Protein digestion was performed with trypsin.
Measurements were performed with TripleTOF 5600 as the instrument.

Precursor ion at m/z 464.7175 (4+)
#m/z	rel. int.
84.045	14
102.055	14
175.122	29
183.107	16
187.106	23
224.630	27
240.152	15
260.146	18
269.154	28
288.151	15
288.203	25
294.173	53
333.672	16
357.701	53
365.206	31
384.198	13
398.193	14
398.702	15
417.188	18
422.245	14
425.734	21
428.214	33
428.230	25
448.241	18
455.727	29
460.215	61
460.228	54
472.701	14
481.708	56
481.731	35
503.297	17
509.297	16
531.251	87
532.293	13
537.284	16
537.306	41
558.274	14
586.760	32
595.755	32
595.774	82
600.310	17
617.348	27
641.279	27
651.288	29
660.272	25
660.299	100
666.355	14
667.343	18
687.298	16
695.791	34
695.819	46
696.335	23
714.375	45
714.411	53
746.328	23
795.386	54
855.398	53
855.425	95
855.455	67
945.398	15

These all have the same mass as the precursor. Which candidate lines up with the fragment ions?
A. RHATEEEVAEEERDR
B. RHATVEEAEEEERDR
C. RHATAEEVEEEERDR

Option C: RHATAEEVEEEERDR. Matches (b and y ions) = 8 for A, 9 for B and 16 for C.

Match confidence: confident, 99%
Fragment matches:
* 84.05 = E-H2O immonium
* 102.06 = E immonium
* 175.12 = y1
* 183.11 = b3²⁺
* 224.63 = b4-H2O²⁺
* 260.15 = b5-H2O²⁺
* 269.15 = b5²⁺
* 288.15 = y4²⁺
* 294.17 = b2
* 333.67 = b6²⁺
* 365.21 = b3
* 398.19 = b7²⁺
* 417.19 = y6²⁺
* 428.23 = y3-H2O
* 448.24 = b4-H2O
* 460.22 = prec-H2O⁴⁺
* 472.70 = y7-H2O²⁺
* 481.71 = y7²⁺
* 509.30 = a5
* 531.25 = y8²⁺
* 537.28 = b5
* 558.27 = y4-NH3
* 586.76 = y9-H2O²⁺
* 595.77 = y9²⁺
* 641.28 = b11²⁺
* 651.29 = y10-H2O²⁺
* 660.30 = y10²⁺
* 687.30 = y5-NH3
* 695.82 = y11²⁺
* 746.33 = y12²⁺
* 795.39 = b7
* 945.40 = y7-NH3